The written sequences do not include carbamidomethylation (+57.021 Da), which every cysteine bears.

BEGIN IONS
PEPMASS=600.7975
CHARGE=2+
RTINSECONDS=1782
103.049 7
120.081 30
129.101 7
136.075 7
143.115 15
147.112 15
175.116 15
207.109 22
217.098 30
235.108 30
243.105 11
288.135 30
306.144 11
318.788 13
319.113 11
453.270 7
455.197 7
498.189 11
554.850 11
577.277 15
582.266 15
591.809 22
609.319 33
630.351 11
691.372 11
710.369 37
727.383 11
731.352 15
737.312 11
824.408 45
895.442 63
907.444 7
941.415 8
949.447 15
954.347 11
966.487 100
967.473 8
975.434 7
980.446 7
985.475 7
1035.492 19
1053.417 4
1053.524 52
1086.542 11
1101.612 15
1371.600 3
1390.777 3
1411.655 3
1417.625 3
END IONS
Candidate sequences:
  FSAANTFSDLK [99%]
Molecular formula: C54H81N13O18
Monoisotopic mass: 1199.5823 Da
Precursor mass error: -1.5 ppm
Matched intensity: 63%
Bond coverage: 8 of 10
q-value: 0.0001
Measured neutral mass: 1199.580 Da
Assigned peaks: 120.081 imm. F; 129.101 y1-18; 147.112 y1; 207.109 a2; 217.098 b2-18; 235.108 b2; 288.135 b3-18; 306.144 b3; 609.319 y5; 710.369 y6; 824.408 y7; 895.442 y8; 941.415 b9; 949.447 y9-17; 966.487 y9; 1035.492 y10-18; 1053.524 y10

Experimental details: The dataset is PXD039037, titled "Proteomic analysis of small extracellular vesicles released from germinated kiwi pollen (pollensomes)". Biological source: Actinidia chinensis. Digestion: trypsin. Measurements were performed with TripleTOF 6600 as the instrument.